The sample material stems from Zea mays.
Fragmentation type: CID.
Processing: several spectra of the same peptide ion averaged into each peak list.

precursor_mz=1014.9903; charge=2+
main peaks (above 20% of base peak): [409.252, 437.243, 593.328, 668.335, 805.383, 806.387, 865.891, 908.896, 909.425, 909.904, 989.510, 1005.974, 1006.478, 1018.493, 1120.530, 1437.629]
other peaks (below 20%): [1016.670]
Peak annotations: 668.335 -> y6, 805.383 -> y7, 1120.530 -> y10, 908.896 -> y18++, 437.243 -> b4, 593.328 -> b6, 909.425 -> b10, 409.252 -> a4, 1005.974 -> p-H2O++, 1006.478 -> p-NH3++
Peptide matches:
* VLSHGVGGSDESVHSTFASR (confidence 90%)
Modified residues: none
Molecular formula: C85H133N27O31
Calculated mass: 2027.9661 Da
Matched intensity: 61%
Bond coverage: 6 of 19